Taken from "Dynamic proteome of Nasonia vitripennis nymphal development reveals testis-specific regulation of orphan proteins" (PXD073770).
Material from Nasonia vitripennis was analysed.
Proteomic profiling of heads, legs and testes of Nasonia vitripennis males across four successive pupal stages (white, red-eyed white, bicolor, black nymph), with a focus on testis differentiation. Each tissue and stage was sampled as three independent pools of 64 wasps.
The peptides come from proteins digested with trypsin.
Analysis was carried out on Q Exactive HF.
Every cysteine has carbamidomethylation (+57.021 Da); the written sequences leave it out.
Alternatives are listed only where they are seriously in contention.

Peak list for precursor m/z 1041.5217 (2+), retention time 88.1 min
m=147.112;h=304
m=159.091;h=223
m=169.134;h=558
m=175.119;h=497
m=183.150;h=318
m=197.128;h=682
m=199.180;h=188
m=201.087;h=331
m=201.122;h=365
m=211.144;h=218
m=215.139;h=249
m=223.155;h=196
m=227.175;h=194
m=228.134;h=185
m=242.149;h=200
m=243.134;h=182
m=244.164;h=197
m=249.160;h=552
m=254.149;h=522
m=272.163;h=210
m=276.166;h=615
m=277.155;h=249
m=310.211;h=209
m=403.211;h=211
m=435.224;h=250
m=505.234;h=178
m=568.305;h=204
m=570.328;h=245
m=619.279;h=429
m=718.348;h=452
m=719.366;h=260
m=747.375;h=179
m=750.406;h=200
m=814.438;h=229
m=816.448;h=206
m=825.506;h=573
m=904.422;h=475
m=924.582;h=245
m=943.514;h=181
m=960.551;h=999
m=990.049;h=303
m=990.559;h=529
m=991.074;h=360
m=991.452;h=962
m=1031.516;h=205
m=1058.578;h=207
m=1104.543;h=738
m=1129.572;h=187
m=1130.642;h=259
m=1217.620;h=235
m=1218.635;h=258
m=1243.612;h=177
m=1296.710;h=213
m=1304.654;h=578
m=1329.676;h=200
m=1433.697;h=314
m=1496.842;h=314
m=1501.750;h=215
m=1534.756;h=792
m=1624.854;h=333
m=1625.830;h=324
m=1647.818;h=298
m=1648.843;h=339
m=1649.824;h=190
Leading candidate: GTLYITESLLSWVNNDTR (90%)
Mods: none; Chemical formula: C92H144N24O31; Calculated monoisotopic mass: 2081.0429 Da; Precursor mass error: -6.8 ppm; Explained intensity: 37%; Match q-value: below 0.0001; Protein match: Methylosome subunit pICln (100119156, A0A7M7Q589); Location: 33-50; Neutral mass: 2081.029 Da; Residues the ladder does not order: G1-L3, N15-D16
Peaks accounted for: y1 175.119, y2 276.166, y4 505.234, y5 619.279, y6 718.348, y7 904.422, y8 991.452, y9 1104.543, y10 1217.620, y11 1304.654, y12 1433.697, y13 1534.756, y14 1647.818, b3 272.163, b4 435.224, b3-H2O 254.149, a3 244.164, immonium W 159.091